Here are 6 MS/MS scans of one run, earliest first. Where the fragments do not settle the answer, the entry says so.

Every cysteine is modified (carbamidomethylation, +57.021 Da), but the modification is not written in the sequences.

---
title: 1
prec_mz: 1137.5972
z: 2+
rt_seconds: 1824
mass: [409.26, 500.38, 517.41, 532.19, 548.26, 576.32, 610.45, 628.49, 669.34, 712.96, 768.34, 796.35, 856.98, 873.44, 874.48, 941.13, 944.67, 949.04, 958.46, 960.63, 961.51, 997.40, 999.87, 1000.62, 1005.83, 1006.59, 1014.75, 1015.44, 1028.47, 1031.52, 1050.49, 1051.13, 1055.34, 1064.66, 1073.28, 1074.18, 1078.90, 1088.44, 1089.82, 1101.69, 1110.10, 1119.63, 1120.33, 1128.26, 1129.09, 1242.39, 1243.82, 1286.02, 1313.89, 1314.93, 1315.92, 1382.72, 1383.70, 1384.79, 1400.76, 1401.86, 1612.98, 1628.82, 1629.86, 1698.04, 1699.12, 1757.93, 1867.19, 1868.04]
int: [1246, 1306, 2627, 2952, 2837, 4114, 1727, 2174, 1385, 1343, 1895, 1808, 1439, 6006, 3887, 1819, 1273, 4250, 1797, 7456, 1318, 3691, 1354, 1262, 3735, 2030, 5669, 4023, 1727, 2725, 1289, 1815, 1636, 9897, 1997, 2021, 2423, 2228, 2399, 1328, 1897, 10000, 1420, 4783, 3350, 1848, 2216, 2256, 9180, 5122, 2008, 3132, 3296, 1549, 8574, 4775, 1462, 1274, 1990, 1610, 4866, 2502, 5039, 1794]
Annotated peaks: 500.38 (y5-NH3); 517.41 (y5); 548.26 (a6); 576.32 (b6); 628.49 (y6-H2O); 944.67 (y9-NH3); 1028.47 (b11); 1064.66 (b22++); 1128.26 (p-H2O++); 1313.89 (b14); 1314.93 (b14 13C); 1382.72 (b15-H2O); 1383.70 (b15-NH3); 1384.79 (b15-NH3 13C); 1400.76 (b15); 1401.86 (b15 13C); 1628.82 (b17); 1699.12 (y17); 1757.93 (b18); 1867.19 (y19); 1868.04 (y19 13C)
Assignment: GGHRPAPPSGNTLASPMQ(+0.98)GTIVK
Posterior probability: 45%
Runners-up: GGHRPAPPSGNTLASPMQGTIVK as its M+1 isotope - 30%; GGHRPAPPSGN(+0.98)TLASPMQGTIVK - 10%
The extra dalton could be deamidation or an isotope peak.

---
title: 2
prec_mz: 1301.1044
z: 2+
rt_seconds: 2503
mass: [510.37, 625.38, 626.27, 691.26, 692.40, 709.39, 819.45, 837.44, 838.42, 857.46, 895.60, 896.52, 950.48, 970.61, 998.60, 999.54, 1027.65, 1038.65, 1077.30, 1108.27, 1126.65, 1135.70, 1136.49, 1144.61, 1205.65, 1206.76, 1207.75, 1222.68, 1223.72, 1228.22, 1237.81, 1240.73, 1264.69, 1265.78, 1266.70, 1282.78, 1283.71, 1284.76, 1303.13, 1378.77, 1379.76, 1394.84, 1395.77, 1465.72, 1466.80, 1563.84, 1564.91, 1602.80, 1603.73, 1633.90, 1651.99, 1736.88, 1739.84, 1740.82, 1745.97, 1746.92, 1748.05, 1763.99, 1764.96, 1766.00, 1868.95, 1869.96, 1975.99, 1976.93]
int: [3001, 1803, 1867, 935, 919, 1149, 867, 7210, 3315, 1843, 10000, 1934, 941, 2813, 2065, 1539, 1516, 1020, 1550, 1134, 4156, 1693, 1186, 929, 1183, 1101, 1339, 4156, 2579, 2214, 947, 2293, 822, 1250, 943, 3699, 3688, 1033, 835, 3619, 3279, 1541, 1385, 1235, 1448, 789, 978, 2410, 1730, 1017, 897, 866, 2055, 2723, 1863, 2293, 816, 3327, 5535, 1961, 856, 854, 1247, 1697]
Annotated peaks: 510.37 (y4); 625.38 (y5); 819.45 (y7-H2O); 837.44 (y7); 838.42 (y7 13C); 950.48 (y8); 970.61 (a9); 998.60 (b9); 999.54 (b9 13C); 1135.70 (b10); 1205.65 (y11-NH3); 1222.68 (y11); 1223.72 (y11 13C); 1378.77 (b13); 1379.76 (b13 13C); 1394.84 (y13); 1395.77 (y13 13C); 1465.72 (y14); 1563.84 (b15); 1602.80 (y15); 1603.73 (y15 13C); 1633.90 (b16-NH3); 1739.84 (y16); 1740.82 (y16 13C); 1745.97 (b17-H2O); 1746.92 (b17-NH3); 1748.05 (b17-NH3 13C); 1763.99 (b17); 1868.95 (y17); 1869.96 (y17 13C); 1975.99 (b19); 1976.93 (b19 13C)
Assignment: LGYDIAVEHHAGDNASLPDDAYEK as its M+1 isotope
Posterior probability: 85%
Runners-up: LGYDIAVEHHAGDN(+0.98)ASLPDDAYEK - 15%
The extra dalton could be deamidation or an isotope peak.
Mods: none | Elemental formula: C113H166N30O41 | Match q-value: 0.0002

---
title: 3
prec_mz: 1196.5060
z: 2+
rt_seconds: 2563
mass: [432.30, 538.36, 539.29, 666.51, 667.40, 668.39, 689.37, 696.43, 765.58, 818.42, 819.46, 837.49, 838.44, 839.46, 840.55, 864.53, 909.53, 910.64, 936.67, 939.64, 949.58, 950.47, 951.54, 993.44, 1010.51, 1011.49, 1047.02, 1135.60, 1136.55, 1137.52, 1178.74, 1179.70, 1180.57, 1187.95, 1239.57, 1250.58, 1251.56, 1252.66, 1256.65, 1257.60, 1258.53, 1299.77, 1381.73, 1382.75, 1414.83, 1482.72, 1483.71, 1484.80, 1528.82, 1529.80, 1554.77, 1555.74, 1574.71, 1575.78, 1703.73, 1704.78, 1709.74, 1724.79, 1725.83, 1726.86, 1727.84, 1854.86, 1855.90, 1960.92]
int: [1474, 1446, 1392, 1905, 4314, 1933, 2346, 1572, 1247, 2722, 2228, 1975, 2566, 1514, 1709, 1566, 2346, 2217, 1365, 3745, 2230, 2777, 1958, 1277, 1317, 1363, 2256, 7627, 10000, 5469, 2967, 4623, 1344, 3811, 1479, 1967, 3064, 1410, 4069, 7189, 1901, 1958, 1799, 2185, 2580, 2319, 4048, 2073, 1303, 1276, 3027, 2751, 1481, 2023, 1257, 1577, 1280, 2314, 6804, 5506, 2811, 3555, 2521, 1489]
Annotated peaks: 432.30 (y3); 538.36 (b5); 667.40 (b6); 668.39 (b6 13C); 689.37 (y5); 696.43 (a7); 818.42 (y6); 839.46 (b8); 949.58 (y7); 993.44 (b10-H2O); 1011.49 (b10); 1047.02 (y17++); 1135.60 (y8); 1187.95 (p-H2O++); 1239.57 (b12-H2O); 1250.58 (y9); 1257.60 (b12); 1258.53 (b12 13C); 1381.73 (y10); 1482.72 (y11); 1574.71 (b14); 1703.73 (b15); 1704.78 (b15 13C); 1725.83 (y14); 1726.86 (y14 13C); 1854.86 (y15); 1855.90 (y15 13C); 1960.92 (b17)
Assignment: IGETHEGN(+0.98)ATMDWMEQEQER
Posterior probability: 85%
Runners-up: anything else - 15%
Mods: deamidation on N8 | Elemental formula: C97H146N28O39S2

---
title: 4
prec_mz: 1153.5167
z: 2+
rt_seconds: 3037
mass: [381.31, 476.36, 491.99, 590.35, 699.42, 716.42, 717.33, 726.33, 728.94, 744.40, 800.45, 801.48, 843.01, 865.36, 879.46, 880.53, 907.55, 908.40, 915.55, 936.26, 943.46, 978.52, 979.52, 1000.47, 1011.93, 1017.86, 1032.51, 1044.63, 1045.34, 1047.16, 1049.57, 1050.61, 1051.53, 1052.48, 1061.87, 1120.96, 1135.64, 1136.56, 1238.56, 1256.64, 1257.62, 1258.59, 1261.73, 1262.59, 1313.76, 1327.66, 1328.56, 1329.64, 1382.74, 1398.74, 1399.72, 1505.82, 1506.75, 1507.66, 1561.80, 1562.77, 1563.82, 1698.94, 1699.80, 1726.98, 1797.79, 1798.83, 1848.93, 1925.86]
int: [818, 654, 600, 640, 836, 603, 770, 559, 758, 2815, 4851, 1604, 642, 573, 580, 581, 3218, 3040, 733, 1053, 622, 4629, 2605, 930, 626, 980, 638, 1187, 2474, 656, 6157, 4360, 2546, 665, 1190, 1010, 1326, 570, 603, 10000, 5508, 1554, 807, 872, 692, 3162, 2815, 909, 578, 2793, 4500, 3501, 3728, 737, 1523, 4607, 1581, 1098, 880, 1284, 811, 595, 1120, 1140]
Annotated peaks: 381.31 (y3); 590.35 (b6-NH3); 716.42 (a7); 726.33 (b7-H2O); 744.40 (b7); 800.45 (y7); 801.48 (y7 13C); 879.46 (a8); 907.55 (b8); 915.55 (y8); 978.52 (b9); 979.52 (b9 13C); 1017.86 (y18++); 1032.51 (b10-NH3); 1044.63 (y9); 1049.57 (b10); 1050.61 (b10 13C); 1238.56 (y11-H2O); 1256.64 (y11); 1257.62 (y11 13C); 1261.73 (b12); 1327.66 (y12); 1328.56 (y12 13C); 1398.74 (y13); 1505.82 (b14); 1506.75 (b14 13C); 1561.80 (y14); 1562.77 (b15); 1563.82 (b15 13C); 1698.94 (y15); 1699.80 (y15 13C)
Assignment: AISMGFHYAAPDEDGYAQYAK as its M+1 isotope
Posterior probability: 90%
Runners-up: AISMGFHYAAPDEDGYAQ(+0.98)YAK - 5%
The extra dalton could be deamidation or an isotope peak.
Mods: none | Elemental formula: C104H145N25O33S | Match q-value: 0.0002

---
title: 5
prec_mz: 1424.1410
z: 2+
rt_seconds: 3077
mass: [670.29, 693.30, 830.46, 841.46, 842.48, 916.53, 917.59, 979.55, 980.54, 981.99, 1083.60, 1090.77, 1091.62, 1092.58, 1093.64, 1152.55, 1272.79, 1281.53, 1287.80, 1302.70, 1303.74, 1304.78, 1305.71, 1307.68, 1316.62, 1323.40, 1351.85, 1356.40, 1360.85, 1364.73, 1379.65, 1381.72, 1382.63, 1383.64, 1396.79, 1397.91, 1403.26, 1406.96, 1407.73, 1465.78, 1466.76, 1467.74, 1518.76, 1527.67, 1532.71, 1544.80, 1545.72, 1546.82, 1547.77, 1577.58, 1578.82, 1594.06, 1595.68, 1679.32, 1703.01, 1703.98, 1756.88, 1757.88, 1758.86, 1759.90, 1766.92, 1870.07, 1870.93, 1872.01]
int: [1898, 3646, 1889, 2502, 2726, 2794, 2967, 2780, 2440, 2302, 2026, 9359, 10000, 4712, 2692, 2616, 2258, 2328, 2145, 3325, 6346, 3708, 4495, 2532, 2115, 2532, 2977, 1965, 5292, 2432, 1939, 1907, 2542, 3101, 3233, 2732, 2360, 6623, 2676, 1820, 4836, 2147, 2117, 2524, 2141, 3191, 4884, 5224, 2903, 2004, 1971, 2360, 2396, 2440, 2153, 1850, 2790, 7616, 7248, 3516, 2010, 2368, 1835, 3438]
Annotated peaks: 693.30 (y6); 830.46 (y7); 841.46 (b7); 1090.77 (y9); 1152.55 (b10); 1302.70 (y11); 1364.73 (b12-NH3); 1381.72 (b12); 1465.78 (y12); 1527.67 (b13-NH3); 1544.80 (b13); 1756.88 (b15); 1870.07 (b16); 1870.93 (b16 13C)
Assignment: HMTIWGN(+0.98)HSSTQYPDLFHTEVCGK as its M+1 isotope
Posterior probability: 65%
Runners-up: HMTIWGN(+0.98)HSSTQ(+0.98)YPDLFHTEVCGK - 20%; anything else - 15%
The extra dalton could be deamidation or an isotope peak.

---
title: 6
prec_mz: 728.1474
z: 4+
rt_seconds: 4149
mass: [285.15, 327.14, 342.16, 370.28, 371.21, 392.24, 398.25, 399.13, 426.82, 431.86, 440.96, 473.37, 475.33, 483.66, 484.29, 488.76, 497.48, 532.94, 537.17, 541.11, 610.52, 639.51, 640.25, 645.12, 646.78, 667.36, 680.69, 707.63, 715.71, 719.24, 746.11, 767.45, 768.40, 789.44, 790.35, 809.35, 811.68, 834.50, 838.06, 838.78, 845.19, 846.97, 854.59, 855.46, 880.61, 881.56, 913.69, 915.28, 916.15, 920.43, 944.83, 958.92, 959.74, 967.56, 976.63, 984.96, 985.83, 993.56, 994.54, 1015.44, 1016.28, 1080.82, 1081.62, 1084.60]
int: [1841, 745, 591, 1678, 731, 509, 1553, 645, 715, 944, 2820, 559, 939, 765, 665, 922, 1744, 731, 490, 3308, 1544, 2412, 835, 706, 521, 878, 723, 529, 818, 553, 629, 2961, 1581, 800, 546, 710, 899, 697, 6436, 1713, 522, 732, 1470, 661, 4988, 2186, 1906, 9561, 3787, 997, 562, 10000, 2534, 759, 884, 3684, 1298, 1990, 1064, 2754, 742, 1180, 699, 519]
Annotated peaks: 327.14 (b3); 440.96 (b8++); 497.48 (b9++); 541.11 (b10++); 767.45 (b7); 768.40 (b7 13C); 880.61 (b8); 881.56 (b8 13C); 915.28 (y16++); 958.92 (y17++); 967.56 (b18++); 976.63 (y8); 993.56 (b9); 994.54 (b9 13C); 1015.44 (y18++); 1080.82 (b10)
Assignment: TPKPLTELISPDWAAALEPVEPQ(+0.98)IHR
Posterior probability: 50%
Runners-up: TPKPLTELISPDWAAALEPVEPQIHR as its M+1 isotope - 40%
The extra dalton could be deamidation or an isotope peak.

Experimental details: The sample comes from Cutibacterium granulosum DSM 20700. The digest was prepared with trypsin. Which instrument and fragmentation? Orbitrap Fusion Lumos and CID. Fragment tolerance: 0.5 m/z.